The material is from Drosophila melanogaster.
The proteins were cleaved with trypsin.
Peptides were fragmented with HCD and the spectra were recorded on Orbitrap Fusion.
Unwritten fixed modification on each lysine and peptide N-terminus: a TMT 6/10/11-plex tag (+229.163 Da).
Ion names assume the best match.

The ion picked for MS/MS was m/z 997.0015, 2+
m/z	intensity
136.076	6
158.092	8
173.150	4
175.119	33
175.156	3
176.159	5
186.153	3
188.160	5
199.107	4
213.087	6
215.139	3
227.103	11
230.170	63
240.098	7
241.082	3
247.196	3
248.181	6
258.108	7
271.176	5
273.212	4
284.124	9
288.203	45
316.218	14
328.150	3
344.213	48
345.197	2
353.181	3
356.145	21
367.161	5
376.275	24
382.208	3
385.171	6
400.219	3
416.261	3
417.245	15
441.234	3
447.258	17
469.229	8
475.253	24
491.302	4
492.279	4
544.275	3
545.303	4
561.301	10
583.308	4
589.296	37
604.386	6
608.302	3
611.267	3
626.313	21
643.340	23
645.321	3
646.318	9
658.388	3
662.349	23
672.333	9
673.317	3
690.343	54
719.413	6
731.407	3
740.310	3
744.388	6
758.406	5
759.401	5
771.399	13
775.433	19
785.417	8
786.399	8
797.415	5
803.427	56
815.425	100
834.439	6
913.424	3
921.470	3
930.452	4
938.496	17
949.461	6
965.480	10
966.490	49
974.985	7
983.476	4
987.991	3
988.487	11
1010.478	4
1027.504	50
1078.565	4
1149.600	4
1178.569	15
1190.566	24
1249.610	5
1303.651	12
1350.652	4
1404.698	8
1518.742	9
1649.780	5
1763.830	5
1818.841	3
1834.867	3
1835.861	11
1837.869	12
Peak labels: 175.12 [y1+ +R] | 288.20 [y2+ +L] | 417.25 [y3+ +E] | 643.34 [y5+ +PE] | 744.39 [y6+ +T] | 815.43 [y7+ +A] | 930.45 [y8+ +D] | 1027.50 [y9+ +P] | 1190.57 [y10+ +Y] | 1303.65 [y11+ +L] | 1404.70 [y12+ +T] | 1518.74 [y13+ +N] | 1649.78 [y14+ +M] | 344.21 [b1+ +N] | 475.25 [b2+ +M] | 589.30 [b3+ +N] | 690.34 [b4+ +T] | 803.43 [b5+ +L] | 966.49 [b6+ +Y] | 1178.57 [b8+ +PD] | 1249.61 [b9+ +A] | 1350.65 [b10+ +T] | 158.09 [y1-NH3+] | 271.18 [y2-NH3+] | 400.22 [y3-NH3+] | 626.31 [y5-NH3+] | 797.42 [y7-H2O+] | 913.42 [y8-NH3+] | 1010.48 [y9-NH3+] | 672.33 [b4-H2O+] | 673.32 [b4-NH3+] | 785.42 [b5-H2O+] | 786.40 [b5-NH3+] | 949.46 [b6-NH3+] | 316.22 [a1+] | 447.26 [a2+] | 561.30 [a3+] | 662.35 [a4+] | 775.43 [a5+] | 938.50 [a6+] | 987.99 [prec-H2O++] | 988.49 [prec-NH3++] | 199.11 [int(TP)] | 213.09 [int(PD)] | 215.14 [int(TL)] | 227.10 [int(PE)] | 284.12 [int(PDA)] | 328.15 [int(TPE)] | 356.15 [int(PEE)] | 385.17 [int(PDAT)] | 469.23 [int(PEEL)] | 611.27 [int(PDATPE)] | 136.08 [Y immonium] | 230.17 [tag ion]
Suggested sequence: NMNTLYPDATPEELR
Match probability: 99%
Theoretical neutral mass: 1991.9825 Da
Intensity explained: 80%
Bond coverage: 13 of 14
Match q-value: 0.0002
Measured neutral mass: 1991.988 Da